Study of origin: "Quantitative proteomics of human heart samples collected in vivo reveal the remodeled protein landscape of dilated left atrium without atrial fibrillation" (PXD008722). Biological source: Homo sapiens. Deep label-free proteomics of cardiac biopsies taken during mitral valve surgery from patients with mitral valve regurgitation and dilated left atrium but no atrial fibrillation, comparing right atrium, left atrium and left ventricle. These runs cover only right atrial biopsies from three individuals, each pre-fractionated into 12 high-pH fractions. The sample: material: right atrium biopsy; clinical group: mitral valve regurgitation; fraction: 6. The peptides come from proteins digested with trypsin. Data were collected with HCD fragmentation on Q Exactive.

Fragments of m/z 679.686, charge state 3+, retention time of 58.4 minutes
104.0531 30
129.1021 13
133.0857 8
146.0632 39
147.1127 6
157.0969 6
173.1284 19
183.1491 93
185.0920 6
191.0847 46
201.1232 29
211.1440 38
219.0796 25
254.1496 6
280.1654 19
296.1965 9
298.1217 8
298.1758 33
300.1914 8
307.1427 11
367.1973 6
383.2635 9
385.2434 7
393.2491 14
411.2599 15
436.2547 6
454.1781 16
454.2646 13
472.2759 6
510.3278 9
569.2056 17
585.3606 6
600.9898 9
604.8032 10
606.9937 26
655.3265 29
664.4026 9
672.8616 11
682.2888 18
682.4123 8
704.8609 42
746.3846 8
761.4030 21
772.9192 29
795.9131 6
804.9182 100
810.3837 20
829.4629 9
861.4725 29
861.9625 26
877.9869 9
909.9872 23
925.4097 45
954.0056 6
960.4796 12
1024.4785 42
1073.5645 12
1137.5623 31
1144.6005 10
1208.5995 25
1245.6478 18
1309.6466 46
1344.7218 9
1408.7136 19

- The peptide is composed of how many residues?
  It has 18 residues.

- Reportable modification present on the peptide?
  Yes. To report: oxidation on M16 and carbamidomethylation on C17.

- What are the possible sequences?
  MSPLSIVTALVDKIDM(+15.99)C(+57.02)K [very strong]

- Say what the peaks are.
  y1 +K 147.1127 | y2 +C(+57.02) 307.1427 | y3 +M(+15.99) 454.1781 | y4 +D 569.2056 | y5 +I 682.2888 | y6 +K 810.3837 | y7 +D 925.4097 | y8 +V 1024.4785 | y9 +L 1137.5623 | y10 +A 1208.5995 | y10++ 604.8032 | y11 +T 1309.6466 | y11++ 655.3265 | y12 +V 1408.7136 | y12++ 704.8609 | y13++ +I 761.4030 | y14++ +S 804.9182 | y16++ +PL 909.9872 | y16+++ 606.9937 | b2 +MS 219.0796 | y1-H2O 129.1021 | y6-CH4SO 746.3846 | y8-CH4SO 960.4796 | y9-CH4SO 1073.5645 | y10-CH4SO 1144.6005 | y11-CH4SO 1245.6478 | y12-CH4SO 1344.7218 | y12-CH4SO++ 672.8616 | y14-CH4SO++ 772.9192 | y14-H2O++ 795.9131 | y16-CH4SO++ 877.9869 | b3-H2O 298.1217 | a2 191.0847 | int(SP-CO) 157.0969 | int(LS-CO) 173.1284 | int(PL-CO) 183.1491 | int(SP) 185.0920 | int(LS) 201.1232 | int(PL) 211.1440 | int(SPL-H2O) 280.1654 | int(SPL) 298.1758 | int(SIV) 300.1914 | int(IVTA) 385.2434 | int(PLSI) 411.2599 | int(PLSIV) 510.3278 | immonium M 104.0531